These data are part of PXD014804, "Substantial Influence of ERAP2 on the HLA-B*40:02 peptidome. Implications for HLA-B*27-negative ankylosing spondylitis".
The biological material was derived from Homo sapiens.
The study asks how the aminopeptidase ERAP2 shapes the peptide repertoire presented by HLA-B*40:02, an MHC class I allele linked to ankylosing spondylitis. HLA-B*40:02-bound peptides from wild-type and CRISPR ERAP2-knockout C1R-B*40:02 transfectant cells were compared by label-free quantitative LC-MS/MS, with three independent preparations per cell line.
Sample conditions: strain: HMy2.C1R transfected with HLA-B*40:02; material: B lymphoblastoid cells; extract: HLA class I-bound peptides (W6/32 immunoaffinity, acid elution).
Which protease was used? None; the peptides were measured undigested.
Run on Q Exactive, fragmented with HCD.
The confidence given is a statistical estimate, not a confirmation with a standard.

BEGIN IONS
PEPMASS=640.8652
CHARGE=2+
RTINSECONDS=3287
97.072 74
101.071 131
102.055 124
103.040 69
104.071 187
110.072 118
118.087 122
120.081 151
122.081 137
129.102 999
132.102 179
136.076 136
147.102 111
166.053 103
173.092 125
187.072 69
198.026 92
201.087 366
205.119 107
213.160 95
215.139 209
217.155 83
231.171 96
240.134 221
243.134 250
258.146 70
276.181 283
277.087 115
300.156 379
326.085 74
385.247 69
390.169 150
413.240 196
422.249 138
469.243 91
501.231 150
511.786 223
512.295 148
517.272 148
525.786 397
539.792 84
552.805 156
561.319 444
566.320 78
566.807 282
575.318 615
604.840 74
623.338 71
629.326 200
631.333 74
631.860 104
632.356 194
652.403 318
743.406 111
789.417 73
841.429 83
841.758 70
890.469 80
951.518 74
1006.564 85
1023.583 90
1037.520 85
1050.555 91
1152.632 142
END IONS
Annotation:
m/z 575.318: b10^2
m/z 525.786: b9^2
m/z 652.403: y6
m/z 566.807: b10-NH3^2
m/z 240.134: b2-H2O
m/z 629.326: b5
m/z 632.356: parent-NH3^2
m/z 132.102: y1
m/z 501.231: b4
m/z 512.295: y9^2
m/z 517.272: b9-NH3^2
m/z 1152.632: y10
m/z 101.071: immonium Q
m/z 102.055: immonium E
m/z 631.860: parent-H2O^2
m/z 231.171: y2
m/z 213.160: y2-H2O
m/z 1050.555: b9
m/z 469.243: b8^2
m/z 1023.583: y9
m/z 1006.564: y9-NH3
m/z 258.146: b2
Match: KEQDKPPNLVL (confident, 99%)
Chemical formula: C57H97N15O18
Share of listed intensity explained: 37%
Protein match: Peptidyl-prolyl cis-trans isomerase-like 4 (PPIL4, Q8WUA2)
Observed mass: 1279.716 Da